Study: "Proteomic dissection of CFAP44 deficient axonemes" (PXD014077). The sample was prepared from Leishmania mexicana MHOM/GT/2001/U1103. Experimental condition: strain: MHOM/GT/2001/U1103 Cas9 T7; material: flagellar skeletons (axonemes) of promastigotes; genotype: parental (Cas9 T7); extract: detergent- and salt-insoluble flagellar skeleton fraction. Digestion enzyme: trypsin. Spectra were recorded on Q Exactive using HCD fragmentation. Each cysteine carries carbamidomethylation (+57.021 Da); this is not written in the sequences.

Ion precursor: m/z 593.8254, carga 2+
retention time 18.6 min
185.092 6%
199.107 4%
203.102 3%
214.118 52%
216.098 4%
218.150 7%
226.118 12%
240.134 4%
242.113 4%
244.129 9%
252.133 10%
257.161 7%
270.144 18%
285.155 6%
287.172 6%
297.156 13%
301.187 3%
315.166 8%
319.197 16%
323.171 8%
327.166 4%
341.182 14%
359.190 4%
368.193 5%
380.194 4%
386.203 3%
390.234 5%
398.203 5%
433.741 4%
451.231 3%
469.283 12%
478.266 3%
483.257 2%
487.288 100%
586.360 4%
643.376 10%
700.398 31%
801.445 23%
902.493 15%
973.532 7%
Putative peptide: AAAATTGGVPATAK
Estimated probability: 0.99
Mods: none
Mass error: +0.8 ppm
Share of listed intensity explained: 83%
Backbone bonds with an ion: 10 of 13
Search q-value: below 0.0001
Protein's organism: Leishmania mexicana
Measured neutral mass: 1185.636 Da
Order taken from the database: A13-K14
Assignments: int. TT-18 (185.092), int. TT (203.102), b_3 (214.118), int. TGG (216.098), y_2 (218.150), int. AAT-18 (226.118), int. AAT (244.129), int. PAT-18 (252.133), a_4 (257.161), int. PAT (270.144), b_4 (285.155), y_3-18 (301.187), int. AAAT (315.166), y_3 (319.197), int. PATA (341.182), b_5-18 (368.193), b_5 (386.203), y_4 (390.234), y_11-18(2+) (478.266), y_5 (487.288), y_6 (586.360), y_7 (643.376), y_8 (700.398), y_9 (801.445), y_10 (902.493), y_11 (973.532)